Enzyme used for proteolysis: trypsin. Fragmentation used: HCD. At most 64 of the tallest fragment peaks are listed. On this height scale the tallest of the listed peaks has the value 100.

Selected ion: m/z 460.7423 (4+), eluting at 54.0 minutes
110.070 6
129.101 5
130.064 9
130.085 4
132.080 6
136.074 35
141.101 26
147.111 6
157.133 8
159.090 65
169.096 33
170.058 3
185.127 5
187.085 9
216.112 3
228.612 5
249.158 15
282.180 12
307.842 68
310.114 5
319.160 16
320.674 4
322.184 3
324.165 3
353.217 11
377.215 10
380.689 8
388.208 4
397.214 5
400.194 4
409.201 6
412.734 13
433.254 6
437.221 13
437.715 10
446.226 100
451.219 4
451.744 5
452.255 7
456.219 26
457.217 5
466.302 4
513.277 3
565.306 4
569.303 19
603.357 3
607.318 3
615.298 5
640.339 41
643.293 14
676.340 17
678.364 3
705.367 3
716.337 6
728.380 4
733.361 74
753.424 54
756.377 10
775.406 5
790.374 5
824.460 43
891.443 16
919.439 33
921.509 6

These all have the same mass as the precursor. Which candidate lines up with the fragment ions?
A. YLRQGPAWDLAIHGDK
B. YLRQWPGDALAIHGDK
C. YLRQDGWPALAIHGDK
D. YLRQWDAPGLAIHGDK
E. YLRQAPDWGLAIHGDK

Answer: C
Matching b and y ions: 10 for A, 12 for B, 17 for C, 10 for D and 10 for E.

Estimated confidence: firm
Peak identities: 733.36: b6, 307.84: y9+++, 159.09: imm. W, 753.42: y7, 824.46: y8, 640.34: y6, 136.07: imm. Y, 169.10: internal-PA, 919.44: b7, 456.22: y4, 141.10: internal-PA-CO, 569.30: y5, 676.34: b5, 319.16: y3, 891.44: a7, 249.16: a2, 412.73: y8++, 282.18: internal-PAL, 353.22: internal-PALA, 377.22: y7++, 157.13: internal-AL-CO, 452.26: y9-H2O++, 921.51: y9, 147.11: y1, 110.07: imm. H, 716.34: b6-NH3, 433.25: b3, 457.22: internal-RQDG, 228.61: y4++, 185.13: internal-AL, 129.10: y1-H2O, 310.11: internal-HGD, 130.09: y1-NH3, 451.22: b7-H2O++, 466.30: internal-PALAI, 320.67: y6++, 400.19: internal-RQD, 705.37: a6, 513.28: internal-LRQD, 603.36: internal-PALAIH, 322.18: internal-AIH